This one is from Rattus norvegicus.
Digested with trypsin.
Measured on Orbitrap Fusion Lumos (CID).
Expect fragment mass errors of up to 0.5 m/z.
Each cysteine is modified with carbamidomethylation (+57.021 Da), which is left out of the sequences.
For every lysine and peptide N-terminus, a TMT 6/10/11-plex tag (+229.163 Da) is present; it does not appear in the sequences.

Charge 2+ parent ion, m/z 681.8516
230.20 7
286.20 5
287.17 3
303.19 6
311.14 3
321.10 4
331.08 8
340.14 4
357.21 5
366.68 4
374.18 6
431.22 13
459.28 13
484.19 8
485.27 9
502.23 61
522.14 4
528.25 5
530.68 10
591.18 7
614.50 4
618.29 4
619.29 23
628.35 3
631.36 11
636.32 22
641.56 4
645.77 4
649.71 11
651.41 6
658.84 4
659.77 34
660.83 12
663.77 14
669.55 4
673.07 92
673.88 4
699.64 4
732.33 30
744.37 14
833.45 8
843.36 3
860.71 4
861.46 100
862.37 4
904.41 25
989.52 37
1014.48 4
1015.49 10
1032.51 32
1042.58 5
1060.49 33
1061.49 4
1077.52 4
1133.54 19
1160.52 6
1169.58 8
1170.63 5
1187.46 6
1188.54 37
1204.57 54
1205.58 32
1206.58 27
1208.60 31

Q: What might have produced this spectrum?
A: TQCLEQAQR
Confidence: almost certain, 99%

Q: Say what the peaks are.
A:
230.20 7 n/a
286.20 5 y2-NH3
287.17 3 n/a
303.19 6 n/a
311.14 3 n/a
321.10 4 n/a
331.08 8 b1
340.14 4 n/a
357.21 5 y3-NH3
366.68 4 n/a
374.18 6 y3
431.22 13 a2
459.28 13 b2
484.19 8 n/a
485.27 9 y4-NH3
502.23 61 y4
522.14 4 n/a
528.25 5 n/a
530.68 10 n/a
591.18 7 n/a
614.50 4 n/a
618.29 4 n/a
619.29 23 b3
628.35 3 n/a
631.36 11 y5
636.32 22 n/a
641.56 4 n/a
645.77 4 n/a
649.71 11 n/a
651.41 6 n/a
658.84 4 n/a
659.77 34 n/a
660.83 12 n/a
663.77 14 n/a
669.55 4 n/a
673.07 92 precursor-H2O^2
673.88 4 n/a
699.64 4 n/a
732.33 30 b4
744.37 14 y6
833.45 8 a5
843.36 3 b5-H2O
860.71 4 n/a
861.46 100 b5
862.37 4 b5+i
904.41 25 y7
989.52 37 b6
1014.48 4 y8-H2O
1015.49 10 y8-NH3
1032.51 32 y8
1042.58 5 b7-H2O
1060.49 33 b7
1061.49 4 b7+i
1077.52 4 n/a
1133.54 19 n/a
1160.52 6 n/a
1169.58 8 n/a
1170.63 5 n/a
1187.46 6 n/a
1188.54 37 b8
1204.57 54 n/a
1205.58 32 n/a
1206.58 27 n/a
1208.60 31 n/a

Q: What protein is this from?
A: Sterol O-acyltransferase 2 (Soat2, Q7TQM4), residues 48 to 56; number of other genes with the same peptide: 1.

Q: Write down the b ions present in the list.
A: b1, b2, b3, b4, b5, b6, b7 and b8.